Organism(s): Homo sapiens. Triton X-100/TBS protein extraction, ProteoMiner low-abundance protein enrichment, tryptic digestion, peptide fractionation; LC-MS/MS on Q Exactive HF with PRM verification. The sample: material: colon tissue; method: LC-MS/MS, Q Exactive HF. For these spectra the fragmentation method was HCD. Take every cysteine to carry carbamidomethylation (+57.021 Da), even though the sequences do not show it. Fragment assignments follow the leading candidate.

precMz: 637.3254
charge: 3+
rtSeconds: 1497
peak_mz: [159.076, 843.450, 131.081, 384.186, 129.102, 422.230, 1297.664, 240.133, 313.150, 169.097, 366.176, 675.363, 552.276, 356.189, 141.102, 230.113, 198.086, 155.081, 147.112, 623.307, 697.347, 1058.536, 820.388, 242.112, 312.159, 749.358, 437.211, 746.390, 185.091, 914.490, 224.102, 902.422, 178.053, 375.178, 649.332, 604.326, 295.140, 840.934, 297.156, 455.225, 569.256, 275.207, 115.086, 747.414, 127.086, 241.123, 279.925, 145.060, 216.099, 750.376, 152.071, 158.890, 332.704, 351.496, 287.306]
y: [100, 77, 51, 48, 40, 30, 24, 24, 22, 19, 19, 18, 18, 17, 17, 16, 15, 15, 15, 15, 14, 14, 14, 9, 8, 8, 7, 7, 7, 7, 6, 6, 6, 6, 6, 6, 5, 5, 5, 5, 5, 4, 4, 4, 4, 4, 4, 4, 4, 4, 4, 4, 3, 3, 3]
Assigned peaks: 147.112 is y1+ | 275.207 is y2+ | 604.326 is y5+ | 675.363 is y6+ | 746.390 is y7+ | 843.450 is y8+ | 422.230 is y8++ | 914.490 is y9+ | 1058.536 is y11+ | 1297.664 is y14+ | 649.332 is y14++ | 840.934 is y19++ | 159.076 is b2+ | 230.113 is b3+ | 384.186 is b5+ | 129.102 is y1-H2O+ | 366.176 is b5-H2O+ | 131.081 is a2+ | 356.189 is a5+ | 127.086 is int(PG-CO) | 141.102 is int(AP-CO) | 145.060 is int(GS) | 155.081 is int(PG) | 169.097 is int(AP) | 198.086 is int(GSA-H2O) | 216.099 is int(GSA) | 224.102 is int(PGS-H2O) | 240.133 is int(AAP) | 242.112 is int(PGS) | 297.156 is int(AAPG) | 313.150 is int(APGS) | 455.225 is int(PAAGSA) | 569.256 is int(PAAAEE)
First choice: SAAPGSAAPAAGSAPAAAEEKK, 0.98
Molecular formula: C80H132N24O30
Error: +0.1 ppm
Matched intensity: 81%
Protein match: Large ribosomal subunit protein P2 (RPLP2, P05387)
Location: 74-95
Species: Homo sapiens
Precursor neutral mass: 1908.954 Da